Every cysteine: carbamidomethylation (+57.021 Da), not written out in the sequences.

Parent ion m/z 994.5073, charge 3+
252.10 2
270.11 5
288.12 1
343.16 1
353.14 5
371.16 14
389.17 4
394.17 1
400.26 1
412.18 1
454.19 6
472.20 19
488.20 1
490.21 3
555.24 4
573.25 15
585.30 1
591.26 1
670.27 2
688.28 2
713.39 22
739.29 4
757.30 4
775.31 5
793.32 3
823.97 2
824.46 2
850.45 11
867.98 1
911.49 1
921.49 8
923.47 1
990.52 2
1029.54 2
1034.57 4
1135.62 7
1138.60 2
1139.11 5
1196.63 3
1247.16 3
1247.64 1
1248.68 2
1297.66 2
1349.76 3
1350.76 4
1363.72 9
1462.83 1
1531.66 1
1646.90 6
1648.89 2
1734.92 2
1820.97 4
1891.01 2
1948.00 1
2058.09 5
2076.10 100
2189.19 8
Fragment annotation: {"400.26": "y3", "713.39": "y6", "850.45": "y7", "921.49": "y8", "1034.57": "y9", "1135.62": "y10", "1248.68": "y11", "1349.76": "y12", "1462.83": "y13", "1646.90": "y15", "823.97": "y15++", "1820.97": "y17", "2076.10": "y20", "2189.19": "y21", "1138.60": "y22++", "288.12": "b3", "389.17": "b4", "490.21": "b5", "591.26": "b6", "793.32": "b8", "2058.09": "y20-H2O", "1029.54": "y20-H2O++", "270.11": "b3-H2O", "371.16": "b4-H2O", "472.20": "b5-H2O", "573.25": "b6-H2O", "688.28": "b7-H2O", "775.31": "b8-H2O", "343.16": "PSAS internal", "1350.76": "y12 isotope"}
Assignment: [+42.0106]-GSTTTTDSLPSASSPSLTLTLAHPSERPK
Confidence: 99%
Mods: acetylation on the N-terminus
Monoisotopic mass: 2980.4989 Da
Error: +0.4 ppm
Explained intensity: 79%
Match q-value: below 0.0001
Precursor neutral mass: 2980.500 Da
Stretches of unproven order: G1-T3, P10-A12, P15-S16, P24-E26, R27-K29

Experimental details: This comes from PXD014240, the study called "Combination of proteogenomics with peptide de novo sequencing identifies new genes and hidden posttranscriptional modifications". Organism(s): Sordaria macrospora. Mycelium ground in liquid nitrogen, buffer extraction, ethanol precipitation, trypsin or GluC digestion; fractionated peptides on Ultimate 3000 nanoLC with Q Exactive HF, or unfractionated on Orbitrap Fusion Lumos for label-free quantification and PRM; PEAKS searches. Conditions of this sample: strain: R19027 (wild type); genotype: wild type; genome: PRJNA391581; material: mycelium; time: 7 days; medium: BMM liquid medium; method: trypsin digestion, pH 8. Digestion protease: trypsin.